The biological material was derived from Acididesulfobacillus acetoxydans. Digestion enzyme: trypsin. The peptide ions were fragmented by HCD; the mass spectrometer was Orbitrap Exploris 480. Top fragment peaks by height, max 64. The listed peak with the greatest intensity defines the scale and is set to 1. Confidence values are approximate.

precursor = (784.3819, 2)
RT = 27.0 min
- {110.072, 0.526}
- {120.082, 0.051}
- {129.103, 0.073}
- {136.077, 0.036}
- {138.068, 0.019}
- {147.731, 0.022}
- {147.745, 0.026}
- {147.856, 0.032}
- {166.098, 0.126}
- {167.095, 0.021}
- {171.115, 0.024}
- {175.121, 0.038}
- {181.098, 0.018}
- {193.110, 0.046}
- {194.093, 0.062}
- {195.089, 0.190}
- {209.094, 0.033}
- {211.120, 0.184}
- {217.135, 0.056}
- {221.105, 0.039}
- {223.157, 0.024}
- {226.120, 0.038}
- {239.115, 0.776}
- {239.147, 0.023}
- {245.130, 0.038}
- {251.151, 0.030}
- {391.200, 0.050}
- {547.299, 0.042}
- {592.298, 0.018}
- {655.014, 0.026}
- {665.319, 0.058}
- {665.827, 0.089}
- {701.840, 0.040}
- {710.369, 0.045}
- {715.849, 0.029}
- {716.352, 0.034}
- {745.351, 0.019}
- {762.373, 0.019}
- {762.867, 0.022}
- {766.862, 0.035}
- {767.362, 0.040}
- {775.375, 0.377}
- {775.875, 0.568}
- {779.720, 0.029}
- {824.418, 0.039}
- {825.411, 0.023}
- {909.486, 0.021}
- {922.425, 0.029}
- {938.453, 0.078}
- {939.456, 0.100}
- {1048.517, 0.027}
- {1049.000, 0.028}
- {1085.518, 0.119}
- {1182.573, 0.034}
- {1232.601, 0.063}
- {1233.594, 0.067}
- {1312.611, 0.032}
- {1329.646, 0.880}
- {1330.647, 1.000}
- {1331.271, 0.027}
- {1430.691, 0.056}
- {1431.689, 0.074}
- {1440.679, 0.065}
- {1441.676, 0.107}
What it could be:
* HTPFFNNYRPQF, probability 0.99
Elemental formula: C75H98N20O18
Theoretical neutral mass: 1566.7368 Da
Bond coverage: 10 of 11
From protein: Elongation factor Tu (tuf, A0A8S0W6T7)
Cleavage: one end was not made by the enzyme
Peaks accounted for:
- {110.072, 0.526} immonium H
- {120.082, 0.051} immonium F
- {129.103, 0.073} n/a
- {136.077, 0.036} immonium Y
- {138.068, 0.019} n/a
- {147.731, 0.022} n/a
- {147.745, 0.026} n/a
- {147.856, 0.032} n/a
- {166.098, 0.126} n/a
- {167.095, 0.021} n/a
- {171.115, 0.024} n/a
- {175.121, 0.038} n/a
- {181.098, 0.018} n/a
- {193.110, 0.046} n/a
- {194.093, 0.062} n/a
- {195.089, 0.190} n/a
- {209.094, 0.033} n/a
- {211.120, 0.184} a2
- {217.135, 0.056} int PF-CO
- {221.105, 0.039} b2-H2O
- {223.157, 0.024} n/a
- {226.120, 0.038} int PQ
- {239.115, 0.776} b2
- {239.147, 0.023} n/a
- {245.130, 0.038} int PF
- {251.151, 0.030} n/a
- {391.200, 0.050} y3
- {547.299, 0.042} y4
- {592.298, 0.018} n/a
- {655.014, 0.026} n/a
- {665.319, 0.058} y10^2
- {665.827, 0.089} y10^2 13C
- {701.840, 0.040} b11^2
- {710.369, 0.045} y5
- {715.849, 0.029} y11^2
- {716.352, 0.034} y11^2 13C
- {745.351, 0.019} n/a
- {762.373, 0.019} n/a
- {762.867, 0.022} n/a
- {766.862, 0.035} n/a
- {767.362, 0.040} n/a
- {775.375, 0.377} parent-H2O^2
- {775.875, 0.568} parent-NH3^2
- {779.720, 0.029} n/a
- {824.418, 0.039} y6
- {825.411, 0.023} n/a
- {909.486, 0.021} n/a
- {922.425, 0.029} n/a
- {938.453, 0.078} y7
- {939.456, 0.100} n/a
- {1048.517, 0.027} n/a
- {1049.000, 0.028} n/a
- {1085.518, 0.119} y8
- {1182.573, 0.034} n/a
- {1232.601, 0.063} y9
- {1233.594, 0.067} y9 13C
- {1312.611, 0.032} y10-NH3
- {1329.646, 0.880} y10
- {1330.647, 1.000} y10 13C
- {1331.271, 0.027} n/a
- {1430.691, 0.056} y11
- {1431.689, 0.074} y11 13C
- {1440.679, 0.065} n/a
- {1441.676, 0.107} n/a